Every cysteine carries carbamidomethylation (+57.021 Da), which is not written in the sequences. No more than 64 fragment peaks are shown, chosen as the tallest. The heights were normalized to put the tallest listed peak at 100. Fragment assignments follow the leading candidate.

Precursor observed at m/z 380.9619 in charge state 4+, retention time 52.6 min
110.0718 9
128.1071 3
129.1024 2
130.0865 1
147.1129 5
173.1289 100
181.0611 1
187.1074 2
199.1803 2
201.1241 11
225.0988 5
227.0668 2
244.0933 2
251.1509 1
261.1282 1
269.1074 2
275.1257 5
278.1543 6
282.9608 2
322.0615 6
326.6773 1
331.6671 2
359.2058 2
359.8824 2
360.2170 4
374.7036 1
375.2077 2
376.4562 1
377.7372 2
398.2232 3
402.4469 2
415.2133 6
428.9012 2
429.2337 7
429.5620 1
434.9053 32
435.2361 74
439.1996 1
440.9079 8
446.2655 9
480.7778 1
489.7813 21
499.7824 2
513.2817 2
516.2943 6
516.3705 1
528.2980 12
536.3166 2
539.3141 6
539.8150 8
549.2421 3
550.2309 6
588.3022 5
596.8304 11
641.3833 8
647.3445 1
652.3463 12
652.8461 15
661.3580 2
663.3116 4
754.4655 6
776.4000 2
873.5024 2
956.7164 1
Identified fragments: 147.1129 -> y1, 278.1543 -> y2, 415.2133 -> y3, 528.2980 -> y4, 641.3833 -> y5, 754.4655 -> y6, 377.7372 -> y6(2+), 446.2655 -> y7(2+), 489.7813 -> y8(2+), 539.3141 -> y9(2+), 359.8824 -> y9(3+), 596.8304 -> y10(2+), 398.2232 -> y10(3+), 440.9079 -> y11(3+), 359.2058 -> y12(4+), 201.1241 -> b2, 129.1024 -> y1-18, 130.0865 -> y1-17, 261.1282 -> y2-17, 480.7778 -> y8-18(2+), 652.3463 -> y11-17(2+), 173.1289 -> a2, 376.4562 -> p-18(4+), 187.1074 -> int(VS), 225.0988 -> int(SH), 244.0933 -> int(QN[+0.9840]), 251.1509 -> int(HL), 269.1074 -> int(HM), 110.0718 -> imm(H), 652.8461 -> y11-17(2+) 13C
Rank 1: SIQN[+0.9840]VSHLILHMK (0.95)
Modifications: deamidation on N4
Chemical formula: C67H113N19O19S
Monoisotopic mass: 1519.8181 Da
Cleavages seen: 12 of 12
Protein match: Toll-like receptor 2 (TLR2, O60603)
Location: 196-208
Neutral mass: 1519.818 Da

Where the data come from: This one is from Homo sapiens. Digested with trypsin. MS/MS fragmentation: HCD.